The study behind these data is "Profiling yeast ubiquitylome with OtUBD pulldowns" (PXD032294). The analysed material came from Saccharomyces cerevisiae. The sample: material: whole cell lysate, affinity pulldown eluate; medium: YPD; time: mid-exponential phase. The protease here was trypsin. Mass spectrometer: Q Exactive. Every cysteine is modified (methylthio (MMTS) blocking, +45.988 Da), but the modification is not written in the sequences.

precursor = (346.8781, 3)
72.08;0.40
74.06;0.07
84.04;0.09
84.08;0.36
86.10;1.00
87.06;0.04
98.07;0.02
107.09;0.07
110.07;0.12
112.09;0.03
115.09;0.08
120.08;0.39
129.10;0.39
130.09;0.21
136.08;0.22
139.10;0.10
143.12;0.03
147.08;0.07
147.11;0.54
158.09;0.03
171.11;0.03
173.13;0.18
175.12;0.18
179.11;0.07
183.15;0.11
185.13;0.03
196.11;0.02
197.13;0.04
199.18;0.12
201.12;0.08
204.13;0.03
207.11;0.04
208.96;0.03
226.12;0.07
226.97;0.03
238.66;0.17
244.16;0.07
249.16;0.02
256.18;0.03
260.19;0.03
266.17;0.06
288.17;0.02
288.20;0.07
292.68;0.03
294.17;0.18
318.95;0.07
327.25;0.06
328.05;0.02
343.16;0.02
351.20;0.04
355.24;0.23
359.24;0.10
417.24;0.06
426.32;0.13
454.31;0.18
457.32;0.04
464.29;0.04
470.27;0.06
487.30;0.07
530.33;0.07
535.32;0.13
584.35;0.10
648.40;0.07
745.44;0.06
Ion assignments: {"y1 +K": 147.11, "y1++": 74.06, "y3 +GF": 351.20, "y4 +L": 464.29, "y5 +A": 535.32, "y6 +L": 648.40, "b2 +RH": 294.17, "b3++ +P": 196.11, "b5++ +LA": 288.17, "b7 +LG": 745.44, "y1-H2O": 129.10, "y1-NH3": 130.09, "a2": 266.17, "Imm-K-NH3": 84.08, "Imm-L/I": 86.10, "Imm-H": 110.07, "Imm-R-NH3": 112.09, "Imm-F": 120.08}
Best match: RHPLALGFK (0.99)
Modified residues: none
Formula: C49H79N15O10
Calculated monoisotopic mass: 1037.6134 Da
Bonds covered: 7 of 8
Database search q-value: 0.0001
Protein: Low affinity vacuolar monovalent cation/H(+) antiporter (VNX1, P42839)
Position in protein: 444-452
Organism: Saccharomyces cerevisiae